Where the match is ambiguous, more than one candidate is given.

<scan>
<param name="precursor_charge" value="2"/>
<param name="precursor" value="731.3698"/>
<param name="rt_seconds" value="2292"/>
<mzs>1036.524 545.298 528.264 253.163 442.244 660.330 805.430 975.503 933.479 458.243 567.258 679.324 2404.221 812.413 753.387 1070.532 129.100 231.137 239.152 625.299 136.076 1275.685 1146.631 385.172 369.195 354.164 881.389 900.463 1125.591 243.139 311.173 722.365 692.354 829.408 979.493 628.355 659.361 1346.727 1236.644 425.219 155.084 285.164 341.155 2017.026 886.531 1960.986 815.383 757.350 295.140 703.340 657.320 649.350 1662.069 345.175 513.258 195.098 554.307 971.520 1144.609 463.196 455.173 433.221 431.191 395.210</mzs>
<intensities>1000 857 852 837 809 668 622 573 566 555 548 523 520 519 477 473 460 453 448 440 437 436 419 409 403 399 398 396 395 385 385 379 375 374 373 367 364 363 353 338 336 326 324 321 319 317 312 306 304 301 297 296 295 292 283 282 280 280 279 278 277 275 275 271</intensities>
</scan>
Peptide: GPASLCQLFPSWR, probability 99%
Modified residues: none
Elemental formula: C67H100N18O17S
Theoretical neutral mass: 1460.7235 Da
Explained intensity: 28%
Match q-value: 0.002
Measured neutral mass: 1460.725 Da
Order taken from the database: G1-P2, S4-L5, P10-R13
Ions assigned: 545.30 -> y4, 692.35 -> y5, 805.43 -> y6, 933.48 -> y7, 1036.52 -> y8, 1236.64 -> y10, 155.08 -> b2, 657.32 -> b7, 431.19 -> y3-NH3, 528.26 -> y4-NH3, 458.24 -> y7-H2O++, 295.14 -> b4-H2O, 753.39 -> b8-NH3, 900.46 -> b9-NH3, 722.37 -> p-H2O++

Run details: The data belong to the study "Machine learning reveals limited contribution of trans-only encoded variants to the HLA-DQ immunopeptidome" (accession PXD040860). The biological source of the sample is Homo sapiens. The spectra come from peptides that were not subjected to protease digestion. Acquisition instrument: TripleTOF 5600.